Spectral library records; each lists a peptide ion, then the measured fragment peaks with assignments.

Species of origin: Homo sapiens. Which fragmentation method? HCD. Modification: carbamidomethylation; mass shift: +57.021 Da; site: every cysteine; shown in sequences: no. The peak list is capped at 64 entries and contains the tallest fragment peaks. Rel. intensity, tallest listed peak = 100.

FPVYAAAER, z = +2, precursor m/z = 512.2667
111.044; 21
120.081; 35 (Imm-F)
122.081; 2
129.054; 22
129.102; 9
130.086; 2
136.075; 7 (Imm-Y)
147.065; 9
147.112; 5
157.133; 1
169.120; 1
169.133; 27 (internal PV-CO)
175.118; 11 (y1)
183.148; 2
197.128; 20 (internal PV)
203.101; 2
215.138; 2
217.133; 21 (a2)
231.095; 1
235.143; 4 (internal VY-CO)
243.133; 1
244.127; 1
245.128; 20 (b2)
249.122; 5
262.138; 5
263.138; 1 (internal VY)
294.950; 1
311.256; 5
330.949; 5
332.944; 8
334.961; 2
344.197; 7 (b3)
346.929; 2
348.924; 9
350.920; 2
360.190; 7 (internal PVY)
364.937; 2
366.933; 6
368.931; 1
375.195; 6 (y3)
410.230; 1
433.930; 4
434.923; 4
438.731; 26 (y8++)
446.234; 11 (y4)
450.936; 2
451.940; 16
452.933; 12
468.950; 1
469.950; 2
480.211; 2
484.940; 1
500.252; 1
502.261; 1 (internal PVYAA)
517.271; 33 (y5)
607.218; 1
609.309; 2
628.272; 2
680.334; 100 (y6)
707.326; 2
779.402; 61 (y7)
794.437; 2
876.456; 13 (y8)
1013.397; 2
Certainty: 0.99

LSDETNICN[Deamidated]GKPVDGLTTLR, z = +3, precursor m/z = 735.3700
129.102; 33
133.043; 13 (Imm-C(cam))
155.117; 9
166.086; 30
169.133; 13
173.128; 40 (a2)
175.119; 16 (y1)
183.112; 9 (b2-H2O)
186.123; 7 (y3-H2O++)
199.179; 6
200.139; 9
201.123; 30 (b2)
203.066; 9 (internal SD)
216.097; 12 (internal TN)
217.081; 7 (internal DE-CO)
227.175; 10
230.083; 7
245.076; 17 (internal DE)
246.181; 7
247.110; 26
283.140; 7
284.161; 10
298.139; 14 (b3-H2O)
316.150; 13 (b3)
329.182; 7 (internal TNI)
332.108; 8 (internal SDE)
333.083; 7 (internal CN[Deamidated]G)
348.158; 14
415.146; 7
461.180; 21 (internal CN[Deamidated]GK)
463.208; 17
486.279; 19 (y9++)
490.298; 7 (y4)
573.249; 8
578.836; 15 (y11++)
603.308; 7
621.323; 21
636.351; 15 (y12++)
642.272; 6 (b6-H2O)
659.327; 11
660.281; 10 (b6)
660.402; 42 (y6)
692.360; 9
707.359; 6 (y13-H2O++)
707.855; 11 (y13-NH3++)
716.362; 53 (y13++)
772.905; 14 (y14++)
775.430; 26 (y7)
829.930; 19 (y15++)
831.374; 17
855.424; 13
874.494; 6 (y8)
880.452; 23 (y16++)
944.973; 9 (y17++)
954.496; 10
971.549; 100 (y9)
1002.484; 22 (y18++)
1036.991; 7 (y19-H2O++)
1046.005; 28 (y19++)
1122.583; 22
1156.666; 29 (y11)
1223.633; 11
1271.695; 20 (y12)
1431.726; 19 (y13)
Certainty: 0.99

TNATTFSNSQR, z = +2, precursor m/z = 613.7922
110.071; 20
112.087; 8 (Imm-R-NH3)
129.066; 20
129.102; 44
130.087; 7
136.076; 20
147.113; 15
158.093; 15 (y1-NH3)
159.077; 13
169.134; 6
171.077; 10
175.119; 39 (y1)
181.061; 8
185.093; 13
187.072; 23
188.104; 6 (a2)
197.129; 10
199.072; 7 (b2-NH3)
209.093; 11
216.098; 87 (b2)
226.119; 14
237.124; 8
242.114; 9
244.129; 9
244.166; 14
256.130; 5
269.125; 11 (b3-H2O)
270.109; 7 (b3-NH3)
272.136; 11
287.135; 26 (b3)
289.162; 20
303.178; 5 (y2)
325.151; 9
343.162; 8
353.145; 9
370.171; 9 (b4-H2O)
371.157; 6 (b4-NH3)
385.221; 6
390.210; 9 (y3)
406.673; 6
407.174; 8
436.184; 5 (internal FSNS)
438.672; 5
455.305; 10
504.253; 13 (y4)
505.239; 8
531.290; 8
591.285; 52 (y5)
592.764; 6
595.349; 8
597.375; 6
668.300; 16
738.353; 71 (y6)
769.348; 28
839.401; 100 (y7)
896.431; 6
904.435; 7
922.445; 6 (y8-H2O)
923.430; 6 (y8-NH3)
932.412; 19
940.449; 78 (y8)
993.482; 8 (y9-H2O)
1011.486; 77 (y9)
1136.497; 10
Certainty: 0.99

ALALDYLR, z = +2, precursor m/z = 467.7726
120.082; 1
129.103; 1
136.076; 5 (Imm-Y)
157.134; 69 (a2)
175.119; 10 (y1)
185.129; 40 (b2)
237.110; 1
237.147; 1
239.089; 5
250.989; 1
251.103; 2 (internal DY-CO)
253.142; 14
256.167; 14 (b3)
271.177; 3 (y2-NH3)
279.099; 3 (internal DY)
284.010; 3
288.204; 2 (y2)
300.156; 3 (internal ALD)
313.026; 5
392.184; 1 (internal LDY)
451.268; 23 (y3)
501.317; 1
545.344; 4
549.269; 1 (y4-NH3)
566.295; 35 (y4)
576.303; 1
598.271; 1
658.425; 3
671.423; 3
679.379; 37 (y5)
681.394; 2
733.398; 3
750.417; 100 (y6)
773.452; 2
863.502; 1 (y7)
Certainty: 0.99

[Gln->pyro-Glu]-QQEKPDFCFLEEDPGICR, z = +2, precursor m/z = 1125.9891
121.028; 1
126.055; 7
129.102; 37
138.055; 13
144.065; 3
167.033; 1
168.065; 7
175.118; 6 (y1)
186.075; 7
197.044; 3
204.086; 15
212.102; 1 (a2)
240.097; 8 (b2)
240.133; 15 (internal EK-H2O)
258.145; 4 (internal EK)
270.107; 2 (internal DPG)
274.091; 6
292.101; 1
318.123; 1 (y2-NH3)
335.148; 3 (y2)
360.153; 2 (internal PDF)
366.138; 3
369.139; 1 (b3)
497.232; 1 (b4)
520.182; 1 (internal PDFC)
585.283; 3 (y5-NH3)
602.306; 100 (y5)
604.303; 4
709.311; 7 (b6)
717.334; 3 (y6)
846.371; 2 (y7)
856.382; 1 (b7)
941.930; 1 (y15++)
975.412; 5 (y8)
1088.489; 3 (y9)
1089.515; 1
1144.600; 4
1153.456; 2
1235.566; 4 (y10)
1395.595; 5 (y11)
1542.656; 4 (y12)
1649.681; 22 (b13)
1754.747; 18 (y14)
1756.706; 5
Certainty: 0.99